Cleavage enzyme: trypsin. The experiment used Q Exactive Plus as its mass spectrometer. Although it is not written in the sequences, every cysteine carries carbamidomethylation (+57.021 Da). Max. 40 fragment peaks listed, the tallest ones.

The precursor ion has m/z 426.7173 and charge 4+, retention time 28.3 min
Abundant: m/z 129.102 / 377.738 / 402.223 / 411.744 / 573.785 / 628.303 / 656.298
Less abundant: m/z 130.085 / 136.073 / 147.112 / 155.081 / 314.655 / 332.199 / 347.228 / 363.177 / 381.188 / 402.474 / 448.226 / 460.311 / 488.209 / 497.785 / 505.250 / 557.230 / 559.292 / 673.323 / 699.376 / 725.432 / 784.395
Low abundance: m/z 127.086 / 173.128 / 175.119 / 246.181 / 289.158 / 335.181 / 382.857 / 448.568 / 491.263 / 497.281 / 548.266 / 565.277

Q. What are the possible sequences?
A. SREDS(+79.97)VKPGAHLTVK, probability 90%; else S(+79.97)REDSVKPGAHLTVK, probability 5%
The site of the modification is ambiguous.

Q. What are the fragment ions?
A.
m/z 127.086: int PG-CO
m/z 129.102: y1-H2O
m/z 130.085: y1-NH3
m/z 147.112: y1
m/z 155.081: int PG
m/z 246.181: y2
m/z 347.228: y3
m/z 363.177: int PGAH
m/z 402.223: p-H3PO4^4
m/z 402.474: p-H3PO4^4+i
m/z 411.744: y8^2
m/z 460.311: y4
m/z 488.209: b4
m/z 557.230: b5-H3PO4
m/z 573.785: b11-H3PO4^2
m/z 656.298: b6-H3PO4
m/z 725.432: y7
m/z 784.395: b7-H3PO4

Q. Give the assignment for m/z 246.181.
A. The ion y2 accounts for m/z 246.181: the last 2 residues (VK), charge 1+.